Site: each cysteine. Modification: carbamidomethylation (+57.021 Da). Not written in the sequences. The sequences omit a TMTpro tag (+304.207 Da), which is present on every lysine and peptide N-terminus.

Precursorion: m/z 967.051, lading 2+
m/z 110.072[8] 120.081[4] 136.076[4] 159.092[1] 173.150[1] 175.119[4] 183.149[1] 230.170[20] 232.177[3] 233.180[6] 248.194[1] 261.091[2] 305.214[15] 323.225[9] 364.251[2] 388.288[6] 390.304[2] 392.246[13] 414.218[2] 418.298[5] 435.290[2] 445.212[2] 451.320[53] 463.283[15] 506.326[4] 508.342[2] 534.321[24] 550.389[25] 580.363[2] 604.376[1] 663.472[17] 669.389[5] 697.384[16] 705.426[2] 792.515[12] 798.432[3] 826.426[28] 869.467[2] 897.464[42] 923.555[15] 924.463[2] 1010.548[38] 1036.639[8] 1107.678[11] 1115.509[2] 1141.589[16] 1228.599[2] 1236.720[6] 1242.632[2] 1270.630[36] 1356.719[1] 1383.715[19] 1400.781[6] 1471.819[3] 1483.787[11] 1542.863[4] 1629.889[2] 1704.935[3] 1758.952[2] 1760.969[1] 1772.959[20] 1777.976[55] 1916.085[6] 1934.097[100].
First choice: SAAYEALMEIVK, firm
Mods: only the fixed ones
Explained intensity: 59%
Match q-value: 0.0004
Protein: Importin subunit beta-1 (KPNB1, A0A9F2NQH5)
Protein positions: 526-537
Organism: Python bivittatus
Peaks accounted for:
m/z 110.072[8] [unassigned] 120.081[4] [unassigned] 136.076[4] [imm. Y] 159.092[1] [unassigned] 173.150[1] [unassigned] 175.119[4] [unassigned] 183.149[1] [unassigned] 230.170[20] [unassigned] 232.177[3] [unassigned] 233.180[6] [unassigned] 248.194[1] [unassigned] 261.091[2] [internal ME] 305.214[15] [tag ion] 323.225[9] [unassigned] 364.251[2] [a1] 388.288[6] [unassigned] 390.304[2] [unassigned] 392.246[13] [b1] 414.218[2] [unassigned] 418.298[5] [unassigned] 435.290[2] [a2] 445.212[2] [internal EALM] 451.320[53] [y1] 463.283[15] [b2] 506.326[4] [a3] 508.342[2] [unassigned] 534.321[24] [b3] 550.389[25] [y2] 580.363[2] [unassigned] 604.376[1] [unassigned] 663.472[17] [y3] 669.389[5] [a4] 697.384[16] [b4] 705.426[2] [unassigned] 792.515[12] [y4] 798.432[3] [a5] 826.426[28] [b5] 869.467[2] [a6] 897.464[42] [b6] 923.555[15] [y5] 924.463[2] [unassigned] 1010.548[38] [b7] 1036.639[8] [y6] 1107.678[11] [y7] 1115.509[2] [unassigned] 1141.589[16] [b8] 1228.599[2] [unassigned] 1236.720[6] [y8] 1242.632[2] [a9] 1270.630[36] [b9] 1356.719[1] [unassigned] 1383.715[19] [b10] 1400.781[6] [unassigned] 1471.819[3] [unassigned] 1483.787[11] [unassigned] 1542.863[4] [unassigned] 1629.889[2] [unassigned] 1704.935[3] [unassigned] 1758.952[2] [unassigned] 1760.969[1] [unassigned] 1772.959[20] [unassigned] 1777.976[55] [unassigned] 1916.085[6] [unassigned] 1934.097[100] [unassigned].

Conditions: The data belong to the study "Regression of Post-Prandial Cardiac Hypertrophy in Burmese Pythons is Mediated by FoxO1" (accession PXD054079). The sample originates from Python bivittatus. Protein cleavage by trypsin. Recorded on Q Exactive HF-X. Charge deconvolution was applied to those fragments whose charge was readable.